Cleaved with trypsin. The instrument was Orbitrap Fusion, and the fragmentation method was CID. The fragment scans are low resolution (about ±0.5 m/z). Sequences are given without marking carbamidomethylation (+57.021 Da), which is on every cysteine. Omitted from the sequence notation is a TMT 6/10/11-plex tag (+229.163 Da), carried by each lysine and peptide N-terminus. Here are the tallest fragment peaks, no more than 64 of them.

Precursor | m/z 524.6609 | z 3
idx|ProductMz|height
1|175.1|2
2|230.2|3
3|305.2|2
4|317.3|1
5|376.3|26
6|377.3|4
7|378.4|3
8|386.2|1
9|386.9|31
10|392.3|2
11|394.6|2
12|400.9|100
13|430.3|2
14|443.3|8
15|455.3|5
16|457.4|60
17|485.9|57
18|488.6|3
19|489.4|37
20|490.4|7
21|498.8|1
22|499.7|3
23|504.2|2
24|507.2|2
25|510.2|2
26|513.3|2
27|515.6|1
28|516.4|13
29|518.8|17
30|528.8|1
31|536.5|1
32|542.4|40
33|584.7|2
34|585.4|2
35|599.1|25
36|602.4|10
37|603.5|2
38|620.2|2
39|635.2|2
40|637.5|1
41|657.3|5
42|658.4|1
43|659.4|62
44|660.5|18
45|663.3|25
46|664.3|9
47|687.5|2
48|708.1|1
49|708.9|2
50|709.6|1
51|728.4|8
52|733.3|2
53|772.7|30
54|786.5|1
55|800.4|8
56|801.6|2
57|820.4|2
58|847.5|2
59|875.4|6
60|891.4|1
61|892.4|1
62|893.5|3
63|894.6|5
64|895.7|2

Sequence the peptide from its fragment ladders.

For precursor m/z 524.6609 and charge 3+: neutral mass 1570.961 Da.

y series | from C-terminus | start H2O + H+ (19.018):
y1 376.3: +357.3 = K(+229.16)
y2 489.4: +113.1 = L/I
y3 602.4: +113.0 = L/I
y4 659.4: +57.0 = G
y5 772.7: +113.3 = L/I
What remains between the final y ion and the whole peptide (MH+)? 799.3 = an unread stretch

b-ion ladder, read starting at the N-terminus, from a single proton (1.007):
b 516.4: +515.4 = an unread stretch
b 663.3: +146.9 = F
b 800.4: +137.1 = H

These steps get as far as <gap 515.4>FHLGLLK, leaving the gaps open. Mass does not tell L from I, so L stands for either.

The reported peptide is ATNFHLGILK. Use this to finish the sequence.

[TMT6plex]-ATN weighs 515.291, for the gap of 515.4.
The peptide's calculated mass is 1570.960 Da.

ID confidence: very high, 99%
Explained peaks:
376.3 → y1
489.4 → y2
602.4 → y3
659.4 → y4
772.7 → y5
386.9 → y5^2+
455.3 → y6^2+
516.4 → b3
663.3 → b4
800.4 → b5
400.9 → b5^2+
457.4 → b6^2+
485.9 → b7^2+
542.4 → b8^2+
599.1 → b9^2+
518.8 → prec-H2O^3+
377.3 → y1 M+1
490.4 → y2 M+1
603.5 → y3 M+1
660.5 → y4 M+1
664.3 → b4 M+1